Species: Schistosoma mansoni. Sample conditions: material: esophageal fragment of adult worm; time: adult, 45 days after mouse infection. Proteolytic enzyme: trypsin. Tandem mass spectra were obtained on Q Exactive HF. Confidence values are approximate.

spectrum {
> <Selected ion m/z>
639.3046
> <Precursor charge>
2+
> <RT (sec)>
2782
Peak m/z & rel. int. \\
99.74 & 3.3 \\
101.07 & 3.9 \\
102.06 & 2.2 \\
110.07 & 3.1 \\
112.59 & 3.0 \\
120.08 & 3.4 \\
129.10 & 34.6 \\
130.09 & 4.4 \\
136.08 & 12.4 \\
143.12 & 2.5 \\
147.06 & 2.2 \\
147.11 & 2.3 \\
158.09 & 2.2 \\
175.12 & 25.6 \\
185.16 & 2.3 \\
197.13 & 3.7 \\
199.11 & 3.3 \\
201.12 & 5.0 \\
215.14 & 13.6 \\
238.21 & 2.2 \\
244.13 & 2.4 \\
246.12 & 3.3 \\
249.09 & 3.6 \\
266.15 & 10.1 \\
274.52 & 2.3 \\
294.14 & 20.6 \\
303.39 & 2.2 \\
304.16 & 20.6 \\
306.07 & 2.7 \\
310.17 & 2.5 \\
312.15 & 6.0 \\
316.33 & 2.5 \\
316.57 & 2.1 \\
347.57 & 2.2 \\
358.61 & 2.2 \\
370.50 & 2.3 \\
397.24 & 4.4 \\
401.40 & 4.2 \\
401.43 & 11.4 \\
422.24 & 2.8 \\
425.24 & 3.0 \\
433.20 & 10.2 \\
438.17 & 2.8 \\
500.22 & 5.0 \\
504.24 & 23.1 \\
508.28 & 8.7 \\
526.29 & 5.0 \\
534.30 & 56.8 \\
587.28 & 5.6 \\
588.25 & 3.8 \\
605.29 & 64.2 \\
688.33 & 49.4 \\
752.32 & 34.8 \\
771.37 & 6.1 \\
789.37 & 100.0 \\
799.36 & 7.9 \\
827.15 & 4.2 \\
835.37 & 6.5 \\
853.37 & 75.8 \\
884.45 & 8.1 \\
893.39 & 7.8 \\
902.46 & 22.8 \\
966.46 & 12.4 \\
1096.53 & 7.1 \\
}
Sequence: (pyro)-QTVLTM(ox)TAEER
Probability correct: 99%
Modifications: cyclisation to pyroglutamate on the N-terminus and oxidation on M6
Molecular formula: C52H88N14O21S
Error: -1.8 ppm
Explained intensity: 69%
Protein: UV excision repair protein RAD23 (Rad23, A9CBJ4)
Position in protein: 300-310
Species: Schistosoma mansoni
Measured neutral mass: 1276.595 Da
Order not fixed by the main ion series: Q1-V3
Identified fragments: 101.07 = imm(Q), 102.06 = imm(E), 158.09 = y1-NH3, 175.12 = y1, 197.13 = internal LT-H2O, 201.12 = internal TV, 215.14 = internal LT, 249.09 = internal TM(ox), 294.14 = b3-H2O, 304.16 = y2, 312.15 = b3, 397.24 = a4, 425.24 = b4, 433.20 = y3, 504.24 = y4, 508.28 = b5-H2O, 526.29 = b5, 587.28 = y5-H2O, 605.29 = y5, 688.33 = y6-CH4SO, 752.32 = y6, 789.37 = y7-CH4SO, 835.37 = y7-H2O, 853.37 = y7, 902.46 = y8-CH4SO, 966.46 = y8